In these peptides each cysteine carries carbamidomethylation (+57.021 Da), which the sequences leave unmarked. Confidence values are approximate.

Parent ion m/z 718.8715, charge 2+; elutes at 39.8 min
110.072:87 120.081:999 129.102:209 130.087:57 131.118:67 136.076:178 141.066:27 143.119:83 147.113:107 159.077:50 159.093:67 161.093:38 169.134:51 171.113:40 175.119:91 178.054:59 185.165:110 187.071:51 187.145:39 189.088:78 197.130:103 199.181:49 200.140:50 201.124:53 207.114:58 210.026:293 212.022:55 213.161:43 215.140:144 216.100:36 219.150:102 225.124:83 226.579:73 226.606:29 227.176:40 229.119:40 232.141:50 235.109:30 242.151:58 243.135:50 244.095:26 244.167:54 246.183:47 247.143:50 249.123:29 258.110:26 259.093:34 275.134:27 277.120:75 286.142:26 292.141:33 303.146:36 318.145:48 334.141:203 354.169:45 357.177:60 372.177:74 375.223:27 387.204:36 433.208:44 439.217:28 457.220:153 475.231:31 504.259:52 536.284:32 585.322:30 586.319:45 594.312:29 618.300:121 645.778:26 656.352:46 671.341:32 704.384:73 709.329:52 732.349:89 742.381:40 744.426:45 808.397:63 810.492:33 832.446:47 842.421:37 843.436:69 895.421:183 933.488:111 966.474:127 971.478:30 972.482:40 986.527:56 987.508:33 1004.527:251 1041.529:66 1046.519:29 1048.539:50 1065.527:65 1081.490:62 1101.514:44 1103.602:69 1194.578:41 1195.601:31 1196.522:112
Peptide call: ADFVATQSLEEVK, almost certain
Chemical formula: C63H101N15O23
Theoretical neutral mass: 1435.7195 Da
Explained intensity: 35%
Observed mass: 1435.728 Da
Peak identities: {"120.081": "immonium F", "1004.527": "y9", "129.102": "y1-H2O", "334.141": "b3", "933.488": "y8", "147.113": "y1", "372.177": "internal LEE", "704.384": "y6", "1103.602": "y10", "130.087": "y1-NH3", "986.527": "y9-H2O", "504.259": "y4", "187.071": "b2", "159.077": "a2", "832.446": "y7", "246.183": "y2", "354.169": "internal LEE-H2O", "433.208": "b4", "987.508": "y9-NH3", "375.223": "y3"}

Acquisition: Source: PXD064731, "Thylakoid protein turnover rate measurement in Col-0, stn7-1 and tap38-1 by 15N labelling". Species sampled: Arabidopsis thaliana. The study asks how state transitions affect thylakoid protein turnover in Arabidopsis. In vivo 15N labelling was used to measure turnover rates in wild type Col-0 and in stn7-1 and tap38-1 knockout mutants, which are locked in State I and State II respectively. Only two wild-type runs, at labelling time points T0 and T1, are present here. Conditions of this sample: strain: Col-0; genotype: wild type; treatment: 15N metabolic labelling. The enzyme used for digestion was trypsin. The spectra come from Orbitrap Exploris 240, and fragmentation was by HCD.